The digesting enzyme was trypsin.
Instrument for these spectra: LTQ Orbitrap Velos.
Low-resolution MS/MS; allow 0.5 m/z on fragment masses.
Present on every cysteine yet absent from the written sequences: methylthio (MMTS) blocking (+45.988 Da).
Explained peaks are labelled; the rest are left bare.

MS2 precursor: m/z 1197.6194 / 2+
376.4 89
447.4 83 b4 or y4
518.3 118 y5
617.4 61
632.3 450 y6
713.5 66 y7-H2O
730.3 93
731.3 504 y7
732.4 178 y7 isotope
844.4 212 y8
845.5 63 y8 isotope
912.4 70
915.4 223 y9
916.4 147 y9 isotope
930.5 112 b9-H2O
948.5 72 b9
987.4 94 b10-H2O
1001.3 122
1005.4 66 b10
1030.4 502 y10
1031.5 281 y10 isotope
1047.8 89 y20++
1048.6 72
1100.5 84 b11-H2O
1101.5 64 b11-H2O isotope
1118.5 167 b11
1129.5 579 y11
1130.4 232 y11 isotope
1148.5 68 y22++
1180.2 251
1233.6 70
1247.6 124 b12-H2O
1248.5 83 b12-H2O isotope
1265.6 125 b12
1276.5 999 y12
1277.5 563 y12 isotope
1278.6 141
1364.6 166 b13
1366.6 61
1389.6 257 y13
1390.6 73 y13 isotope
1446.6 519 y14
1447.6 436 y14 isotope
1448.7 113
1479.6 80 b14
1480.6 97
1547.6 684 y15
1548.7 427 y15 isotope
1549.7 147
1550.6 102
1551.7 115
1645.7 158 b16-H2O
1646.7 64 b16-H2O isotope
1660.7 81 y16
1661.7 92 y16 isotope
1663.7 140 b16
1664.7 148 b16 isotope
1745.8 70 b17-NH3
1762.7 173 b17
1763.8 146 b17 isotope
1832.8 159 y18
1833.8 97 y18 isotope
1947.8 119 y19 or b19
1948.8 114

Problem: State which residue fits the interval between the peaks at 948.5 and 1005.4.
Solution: Difference 56.9, in line with glycine (G) (residue mass 57.0).

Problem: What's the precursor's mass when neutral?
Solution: 2393.224 Da, found by subtracting 1.00728 from the m/z and multiplying the difference by 2.

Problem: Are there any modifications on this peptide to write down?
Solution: No modifications to list.

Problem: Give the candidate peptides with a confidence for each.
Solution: VSIFDGDITGLFVDAIVNAANSR
Certainty: 99%

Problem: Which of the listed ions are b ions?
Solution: b9, b10, b11, b12, b13, b14, b16 and b17.

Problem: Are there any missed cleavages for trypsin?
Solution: None were missed.

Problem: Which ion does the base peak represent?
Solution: At m/z 1276.5 the ion is y12, which denotes the last 12 residues (FVDAIVNAANSR), charge 1+.

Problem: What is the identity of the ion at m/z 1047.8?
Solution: The annotation at m/z 1047.8 is y20++, which stands for the last 20 residues (FDGDITGLFVDAIVNAANSR), charge 2+.